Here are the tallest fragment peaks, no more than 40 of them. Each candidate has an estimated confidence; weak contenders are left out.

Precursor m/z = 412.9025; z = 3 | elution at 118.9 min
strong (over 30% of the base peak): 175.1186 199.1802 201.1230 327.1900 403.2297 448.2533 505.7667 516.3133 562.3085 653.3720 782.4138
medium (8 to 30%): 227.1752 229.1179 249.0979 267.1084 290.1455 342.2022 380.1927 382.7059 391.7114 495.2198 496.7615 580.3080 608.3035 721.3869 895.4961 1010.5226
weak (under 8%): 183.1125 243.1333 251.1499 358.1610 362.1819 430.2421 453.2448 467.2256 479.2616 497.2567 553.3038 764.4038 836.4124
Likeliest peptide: ILDLEHLLDR
Conf.: 0.99
Alternatives: none in contention
Mods: none; Formula: C55H93N15O17; Precursor mass error: -1.4 ppm; Bond coverage: 9 of 9; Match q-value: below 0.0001; Order not shown by the fragments: none
Fragment assignments:
m/z 505.7667: y8 2+
m/z 653.3720: y5
m/z 327.1900: y5 2+
m/z 562.3085: y9 2+
m/z 516.3133: y4
m/z 201.1230: LD-CO internal
m/z 782.4138: y6
m/z 199.1802: a2
m/z 403.2297: y3
m/z 175.1186: y1
m/z 448.2533: y7 2+
m/z 229.1179: LD internal
m/z 382.7059: y6-H2O 2+
m/z 391.7114: y6 2+
m/z 895.4961: y7
m/z 495.2198: DLEH internal
m/z 290.1455: y2
m/z 721.3869: b6
m/z 1010.5226: y8
m/z 496.7615: y8-H2O 2+
m/z 227.1752: b2
m/z 249.0979: EH-H2O internal
m/z 380.1927: LEH internal
m/z 267.1084: EH internal
m/z 342.2022: b3
m/z 764.4038: y6-H2O
m/z 251.1499: HL internal
m/z 553.3038: y9-H2O 2+
m/z 497.2567: y8-NH3 2+
m/z 362.1819: LEH-H2O internal
m/z 243.1333: LE internal
m/z 479.2616: HLLD internal
m/z 358.1610: DLE internal

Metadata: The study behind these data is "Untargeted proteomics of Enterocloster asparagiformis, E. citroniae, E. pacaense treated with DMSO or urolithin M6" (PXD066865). Recorded for this sample: material: cell lysate; treatment: vehicle (DMSO); time: 4 h. Proteins were cut into peptides with trypsin. Data were collected on Orbitrap Fusion.